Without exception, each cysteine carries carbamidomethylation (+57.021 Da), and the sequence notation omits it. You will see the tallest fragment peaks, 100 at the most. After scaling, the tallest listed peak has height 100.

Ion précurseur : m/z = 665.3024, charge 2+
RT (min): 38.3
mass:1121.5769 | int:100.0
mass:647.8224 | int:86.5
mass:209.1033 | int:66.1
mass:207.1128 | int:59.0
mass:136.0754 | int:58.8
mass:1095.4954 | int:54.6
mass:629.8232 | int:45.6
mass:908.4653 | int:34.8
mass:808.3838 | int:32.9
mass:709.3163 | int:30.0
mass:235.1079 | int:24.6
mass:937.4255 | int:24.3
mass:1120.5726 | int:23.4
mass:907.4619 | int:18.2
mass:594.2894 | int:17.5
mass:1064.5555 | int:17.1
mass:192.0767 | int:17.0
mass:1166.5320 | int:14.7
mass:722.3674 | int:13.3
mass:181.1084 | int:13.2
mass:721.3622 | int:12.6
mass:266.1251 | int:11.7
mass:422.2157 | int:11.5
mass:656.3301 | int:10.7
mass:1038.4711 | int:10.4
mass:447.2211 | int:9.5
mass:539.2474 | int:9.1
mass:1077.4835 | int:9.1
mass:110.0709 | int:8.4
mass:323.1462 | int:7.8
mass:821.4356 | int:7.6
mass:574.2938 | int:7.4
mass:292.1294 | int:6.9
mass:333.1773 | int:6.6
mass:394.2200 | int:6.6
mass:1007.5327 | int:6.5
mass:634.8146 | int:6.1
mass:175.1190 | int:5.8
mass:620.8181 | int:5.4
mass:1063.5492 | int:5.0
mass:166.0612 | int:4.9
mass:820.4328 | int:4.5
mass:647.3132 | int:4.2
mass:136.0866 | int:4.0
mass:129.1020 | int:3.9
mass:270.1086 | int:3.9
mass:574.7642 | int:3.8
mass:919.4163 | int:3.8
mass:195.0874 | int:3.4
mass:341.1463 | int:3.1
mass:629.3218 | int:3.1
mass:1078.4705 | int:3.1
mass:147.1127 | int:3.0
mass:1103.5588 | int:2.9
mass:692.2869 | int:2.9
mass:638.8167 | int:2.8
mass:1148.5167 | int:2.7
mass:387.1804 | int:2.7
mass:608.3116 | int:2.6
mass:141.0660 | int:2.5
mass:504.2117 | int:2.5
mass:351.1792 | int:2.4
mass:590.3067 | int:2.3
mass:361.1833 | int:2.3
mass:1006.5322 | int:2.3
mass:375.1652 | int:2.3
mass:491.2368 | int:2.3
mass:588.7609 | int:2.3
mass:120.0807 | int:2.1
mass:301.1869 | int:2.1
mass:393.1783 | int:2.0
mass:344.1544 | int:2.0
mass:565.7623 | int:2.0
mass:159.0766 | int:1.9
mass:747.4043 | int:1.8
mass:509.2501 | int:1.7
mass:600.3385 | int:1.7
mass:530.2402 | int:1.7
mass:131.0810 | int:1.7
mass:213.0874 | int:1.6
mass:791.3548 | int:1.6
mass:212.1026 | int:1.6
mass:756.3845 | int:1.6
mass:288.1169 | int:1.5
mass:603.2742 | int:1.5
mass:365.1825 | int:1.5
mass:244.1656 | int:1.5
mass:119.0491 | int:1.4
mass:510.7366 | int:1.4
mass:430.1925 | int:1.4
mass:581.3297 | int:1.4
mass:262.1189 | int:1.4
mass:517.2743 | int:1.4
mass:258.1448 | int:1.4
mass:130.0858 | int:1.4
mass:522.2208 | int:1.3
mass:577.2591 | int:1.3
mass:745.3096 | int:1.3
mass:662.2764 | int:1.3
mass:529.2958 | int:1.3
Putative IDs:
  YAGTEVDFNGEK | 99%
Calculated monoisotopic mass: 1328.5885 Da
Mass error: +1.3 ppm
Bonds covered: 10 of 11
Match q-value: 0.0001
Source protein: 20 kDa chaperonin, chloroplastic (KIW84_013778, A0A9D5GY82)
Residues: 129-140
Protein's organism: Pisum sativum
Precursor neutral mass: 1328.590 Da
Residues whose order the peaks leave open: G10-E11
Assigned peaks: 207.11 is a2 | 136.08 is Imm-Y | 1095.50 is y10 | 808.38 is y7 | 709.32 is y6 | 235.11 is b2 | 937.43 is y8 | 594.29 is y5 | 1166.53 is y11 | 1038.47 is y9 | 447.22 is y4 | 539.25 is y10-H2O++ | 1077.48 is y10-H2O | 292.13 is b3 | 333.18 is y3 | 129.10 is y1-H2O | 270.11 is int GTE-H2O | 574.76 is y11-H2O++ | 919.42 is y8-H2O | 1078.47 is y10-NH3 | 147.11 is y1 | 692.29 is y6-NH3 | 1148.52 is y11-H2O | 504.21 is b5-H2O | 375.17 is b4-H2O | 120.08 is Imm-F | 393.18 is b4 | 791.35 is y7-NH3 | 288.12 is int GTE | 603.27 is b6-H2O | 365.18 is a4 | 510.74 is y9-H2O++ | 430.19 is y4-NH3 | 258.14 is y2-H2O | 130.09 is y1-NH3 | 522.22 is b5 | 577.26 is y5-NH3

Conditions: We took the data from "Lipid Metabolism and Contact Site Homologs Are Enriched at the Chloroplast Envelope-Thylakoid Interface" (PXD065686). The specimen is from Lathyrus oleraceus. Pea chloroplasts were lysed, and membranes were separated on discontinuous then continuous sucrose gradients. Fractions were TCA-precipitated, gel-loaded and digested in-gel with trypsin. Peptides were run by nano-LC-MS/MS on a CSH C18 column with an Orbitrap Eclipse and searched with Mascot. Digestion protease: trypsin. Acquisition was done on Orbitrap Eclipse.